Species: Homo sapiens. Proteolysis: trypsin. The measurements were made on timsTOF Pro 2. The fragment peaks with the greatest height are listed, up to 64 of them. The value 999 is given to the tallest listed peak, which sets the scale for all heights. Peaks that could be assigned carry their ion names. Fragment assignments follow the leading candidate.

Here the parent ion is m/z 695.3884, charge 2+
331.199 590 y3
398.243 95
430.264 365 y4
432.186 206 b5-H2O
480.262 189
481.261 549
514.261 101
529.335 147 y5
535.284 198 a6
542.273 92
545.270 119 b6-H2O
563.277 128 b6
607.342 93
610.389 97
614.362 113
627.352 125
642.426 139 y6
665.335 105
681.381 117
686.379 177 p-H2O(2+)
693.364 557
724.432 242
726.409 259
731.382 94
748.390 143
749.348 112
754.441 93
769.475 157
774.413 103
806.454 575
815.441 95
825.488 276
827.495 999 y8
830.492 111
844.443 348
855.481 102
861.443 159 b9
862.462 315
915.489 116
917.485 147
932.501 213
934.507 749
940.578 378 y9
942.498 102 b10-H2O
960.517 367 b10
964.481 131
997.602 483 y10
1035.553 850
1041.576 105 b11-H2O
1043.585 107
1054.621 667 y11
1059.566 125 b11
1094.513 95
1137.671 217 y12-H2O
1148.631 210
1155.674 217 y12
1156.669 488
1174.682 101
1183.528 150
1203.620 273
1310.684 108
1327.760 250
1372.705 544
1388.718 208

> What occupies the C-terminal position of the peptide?
Lysine (K).

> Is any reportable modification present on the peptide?
No, none to report.

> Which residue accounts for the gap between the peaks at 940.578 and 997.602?
For a gap of 57.024, the match is glycine (G), with residue mass 57.021.

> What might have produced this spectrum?
SFTGGLGQLVVPSK [99%]
Probable co-eluting peptide: DGALTQLNVAFSR [z=2] - 693.364 = y6, 806.454 = y7, 934.507 = y8, 1035.553 = y9, 1148.631 = y10